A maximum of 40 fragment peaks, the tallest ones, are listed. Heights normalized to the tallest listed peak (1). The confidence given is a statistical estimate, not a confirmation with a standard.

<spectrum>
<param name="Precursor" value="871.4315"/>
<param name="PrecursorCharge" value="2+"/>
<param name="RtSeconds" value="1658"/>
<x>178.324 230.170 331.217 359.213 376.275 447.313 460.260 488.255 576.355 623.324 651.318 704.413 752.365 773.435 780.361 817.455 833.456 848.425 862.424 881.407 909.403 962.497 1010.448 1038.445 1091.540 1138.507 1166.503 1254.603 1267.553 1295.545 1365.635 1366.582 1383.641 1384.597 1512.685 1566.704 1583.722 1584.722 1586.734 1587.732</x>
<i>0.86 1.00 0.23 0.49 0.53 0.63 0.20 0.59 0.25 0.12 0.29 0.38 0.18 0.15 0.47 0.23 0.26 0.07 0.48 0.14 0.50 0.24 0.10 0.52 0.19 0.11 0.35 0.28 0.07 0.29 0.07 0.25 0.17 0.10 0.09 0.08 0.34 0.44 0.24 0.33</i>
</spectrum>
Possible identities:
#1 (tmt)-EQ(deam)YEEEQEAK(tmt) [99%]
PTMs: a TMT 6/10/11-plex tag on the N-terminus, deamidation on Q2 and a TMT 6/10/11-plex tag on K10
Chemical formula: C69[13C]8H118N14[15N]2O29
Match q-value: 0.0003
Observed mass: 1740.848 Da
Peak identities: y1 376.275, y2 447.313, y3 576.355, y4 704.413, y5 833.456, y6 962.497, y7 1091.540, y8 1254.603, y9 1383.641, b1 359.213, b2 488.255, b3 651.318, b4 780.361, b5 909.403, b6 1038.445, b7 1166.503, b8 1295.545, b9 1366.582, y9-H2O 1365.635, a1 331.217, a2 460.260, a3 623.324, a4 752.365, a5 881.407, a6 1010.448, a7 1138.507, a8 1267.553, p-H2O++ 862.424, whole tag 230.170

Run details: This sample is of Mus musculus origin. Conditions of this sample: strain: C57BL/6J; material: quadriceps muscle; extract: TiO2 phosphopeptide enrichment (acetyl-lysine flow-through); sex: male; mixed groups: young, aged, aged + Corylin, pooled reference. The digesting enzyme was trypsin. What were the spectra measured on? Orbitrap Fusion Lumos.